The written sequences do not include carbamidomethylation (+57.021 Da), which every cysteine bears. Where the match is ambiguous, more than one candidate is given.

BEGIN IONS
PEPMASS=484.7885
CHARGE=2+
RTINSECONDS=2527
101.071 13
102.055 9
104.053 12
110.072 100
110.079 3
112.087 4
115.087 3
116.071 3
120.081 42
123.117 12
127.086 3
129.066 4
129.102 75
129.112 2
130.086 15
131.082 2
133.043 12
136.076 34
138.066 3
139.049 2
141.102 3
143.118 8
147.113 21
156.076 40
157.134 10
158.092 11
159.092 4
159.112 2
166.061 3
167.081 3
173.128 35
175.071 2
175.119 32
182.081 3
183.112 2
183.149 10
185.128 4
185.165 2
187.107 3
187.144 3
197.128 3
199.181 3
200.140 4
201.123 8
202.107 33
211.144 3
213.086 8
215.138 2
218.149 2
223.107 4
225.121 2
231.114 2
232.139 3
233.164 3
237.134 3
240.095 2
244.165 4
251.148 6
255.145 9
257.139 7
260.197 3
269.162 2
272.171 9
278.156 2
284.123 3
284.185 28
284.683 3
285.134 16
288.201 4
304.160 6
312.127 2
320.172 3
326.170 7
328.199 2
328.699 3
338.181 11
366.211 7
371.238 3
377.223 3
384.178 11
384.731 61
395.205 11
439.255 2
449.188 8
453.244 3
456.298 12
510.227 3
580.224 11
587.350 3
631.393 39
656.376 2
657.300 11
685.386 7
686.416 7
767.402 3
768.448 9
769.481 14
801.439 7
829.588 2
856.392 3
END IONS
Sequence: TVHFIVPR 95%
Calculated mass: 967.5603 Da
Error: +2.2 ppm
Explained intensity: 38%
Neutral mass: 967.562 Da
What each peak is: 110.072 (imm. H), 112.087 (imm. R-NH3), 120.081 (imm. F), 129.112 (imm. R), 158.092 (y1-NH3), 173.128 (a2), 175.119 (y1), 183.112 (b2-H2O), 201.123 (b2), 255.145 (y2-NH3), 272.171 (y2), 320.172 (b3-H2O), 338.181 (b3), 371.238 (y3), 384.731 (y6++), 631.393 (y5), 768.448 (y6)

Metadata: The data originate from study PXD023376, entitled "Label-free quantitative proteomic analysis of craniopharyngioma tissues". Source species: Homo sapiens. Recorded for this sample: material: tumor tissue; clinical group: adamantinomatous craniopharyngioma. Digestion of the proteins employed trypsin. Note that the data were acquired on Q Exactive Plus with HCD fragmentation.